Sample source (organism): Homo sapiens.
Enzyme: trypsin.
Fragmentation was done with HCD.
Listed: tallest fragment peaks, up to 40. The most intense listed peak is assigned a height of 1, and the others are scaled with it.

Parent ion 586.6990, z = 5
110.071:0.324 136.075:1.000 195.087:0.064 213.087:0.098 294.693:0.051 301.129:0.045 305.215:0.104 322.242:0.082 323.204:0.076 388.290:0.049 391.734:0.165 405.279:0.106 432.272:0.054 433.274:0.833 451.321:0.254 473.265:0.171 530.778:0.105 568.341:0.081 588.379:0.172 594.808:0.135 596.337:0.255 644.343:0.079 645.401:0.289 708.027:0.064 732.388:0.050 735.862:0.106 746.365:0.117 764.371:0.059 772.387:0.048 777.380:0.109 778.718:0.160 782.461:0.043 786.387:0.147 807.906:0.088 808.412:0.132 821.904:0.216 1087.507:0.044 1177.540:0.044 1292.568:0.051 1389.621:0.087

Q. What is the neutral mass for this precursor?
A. It is 2928.459 Da, since (m/z − 1.00728) × 5 gives that value.

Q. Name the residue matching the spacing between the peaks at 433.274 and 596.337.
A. For a gap of 163.063, the match is tyrosine (Y), with residue mass 163.063.

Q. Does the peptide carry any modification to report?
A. Yes. On the peptide: a TMTpro tag on the N-terminus and a TMTpro tag on K19.

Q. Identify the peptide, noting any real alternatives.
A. [+304.2071]-QYPDVYRDETAVQDYHGHK[+304.2071] - confident

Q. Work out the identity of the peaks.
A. 451.321 is y1, 588.379 is y2, 294.693 is y2^2+, 645.401 is y3, 323.204 is y3^2+, 782.461 is y4, 391.734 is y4^2+, 473.265 is y5^2+, 530.778 is y6^2+, 594.808 is y7^2+, 644.343 is y8^2+, 708.027 is y15^3+, 746.365 is y16^3+, 778.718 is y17^3+, 433.274 is b1, 596.337 is b2, 808.412 is b4, 735.862 is b9^2+, 786.387 is b10^2+, 821.904 is b11^2+, 777.380 is b10-18^2+, 405.279 is a1, 568.341 is a2, 195.087 is int(HG), 213.087 is int(PD), 301.129 is int(YH), 110.071 is imm(H), 136.075 is imm(Y), 305.215 is whole tag

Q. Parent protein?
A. Prolyl endopeptidase (PREP, P48147), residues 5 to 23.

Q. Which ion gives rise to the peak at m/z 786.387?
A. The peak at m/z 786.387 belongs to b10^2+, i.e. the first 10 residues (QYPDVYRDET), charge 2+.

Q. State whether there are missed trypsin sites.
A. Cleavage did not occur after R7; the total is 1.

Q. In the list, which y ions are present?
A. y1, y2, y3, y4, y5, y6, y7, y8, y15, y16 and y17.